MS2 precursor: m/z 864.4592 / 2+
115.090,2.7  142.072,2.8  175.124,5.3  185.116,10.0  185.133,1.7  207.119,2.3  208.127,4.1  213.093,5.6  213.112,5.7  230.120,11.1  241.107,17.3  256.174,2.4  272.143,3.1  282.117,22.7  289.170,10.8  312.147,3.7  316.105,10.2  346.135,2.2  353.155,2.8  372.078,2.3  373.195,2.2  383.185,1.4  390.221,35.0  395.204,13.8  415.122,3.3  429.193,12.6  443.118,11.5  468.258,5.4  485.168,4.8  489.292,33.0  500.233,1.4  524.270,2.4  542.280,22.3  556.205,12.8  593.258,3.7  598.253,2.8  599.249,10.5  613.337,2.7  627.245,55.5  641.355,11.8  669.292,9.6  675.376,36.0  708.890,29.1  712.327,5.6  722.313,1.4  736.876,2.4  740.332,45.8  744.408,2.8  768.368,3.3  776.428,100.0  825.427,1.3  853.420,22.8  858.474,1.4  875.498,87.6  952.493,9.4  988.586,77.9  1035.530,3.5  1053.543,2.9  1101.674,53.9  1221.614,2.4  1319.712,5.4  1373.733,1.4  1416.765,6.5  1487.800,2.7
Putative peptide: LAAPNC[+57.0215]LLVTWVTNR
Reliability: 0.60
Measured neutral mass: 1726.904 Da
Annotation: 736.876 is y12 2+

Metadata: Origin (species): Homo sapiens. Protease: trypsin. The experiment used HCD for fragmentation.